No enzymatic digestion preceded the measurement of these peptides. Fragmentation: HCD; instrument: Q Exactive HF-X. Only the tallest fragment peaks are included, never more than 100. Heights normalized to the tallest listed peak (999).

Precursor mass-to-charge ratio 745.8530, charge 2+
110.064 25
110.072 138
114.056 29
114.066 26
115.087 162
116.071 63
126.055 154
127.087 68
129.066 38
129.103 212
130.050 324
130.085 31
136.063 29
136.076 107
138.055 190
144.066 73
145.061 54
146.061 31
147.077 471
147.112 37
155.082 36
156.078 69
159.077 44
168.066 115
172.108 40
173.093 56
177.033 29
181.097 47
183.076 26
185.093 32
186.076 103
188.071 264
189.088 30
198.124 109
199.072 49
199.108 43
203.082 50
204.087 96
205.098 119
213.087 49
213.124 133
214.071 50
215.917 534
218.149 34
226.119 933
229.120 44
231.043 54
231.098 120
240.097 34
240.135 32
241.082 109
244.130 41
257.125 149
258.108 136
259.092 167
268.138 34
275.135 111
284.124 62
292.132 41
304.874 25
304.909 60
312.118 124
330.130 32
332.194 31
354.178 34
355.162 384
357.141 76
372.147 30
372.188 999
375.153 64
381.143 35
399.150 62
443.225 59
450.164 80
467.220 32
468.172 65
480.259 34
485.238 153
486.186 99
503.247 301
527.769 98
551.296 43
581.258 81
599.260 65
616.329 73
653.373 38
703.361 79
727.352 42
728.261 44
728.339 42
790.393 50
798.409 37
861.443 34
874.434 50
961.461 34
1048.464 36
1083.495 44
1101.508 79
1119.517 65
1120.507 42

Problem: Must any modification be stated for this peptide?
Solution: No modifications to list.

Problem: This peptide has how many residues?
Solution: Length: 14 residues.

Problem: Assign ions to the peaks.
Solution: y_1 = 147.077, y_2 = 275.135, y_3 = 372.188, y_4 = 443.225, y_8 = 874.434, b_2 = 259.092, b_3 = 330.130, b_11 = 1119.517, y_1-H2O = 129.066, y_1-NH3 = 130.050, y_2-H2O = 257.125, y_2-NH3 = 258.108, y_3-H2O = 354.178, y_3-NH3 = 355.162, b_2-H2O = 241.082, b_3-H2O = 312.118, b_4-H2O = 399.150, b_5-H2O = 486.186, b_11-H2O = 1101.508, a_2 = 231.098, int EASS = 375.153

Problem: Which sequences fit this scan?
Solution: EEASSIKSESAPQQ
Reliability: 99%

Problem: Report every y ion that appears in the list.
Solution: y1, y2, y3, y4 and y8.

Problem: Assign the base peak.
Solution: m/z 372.188 is due to y_3, that is, the last 3 residues (PQQ), charge 1+.

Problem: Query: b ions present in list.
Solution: b2, b3 and b11.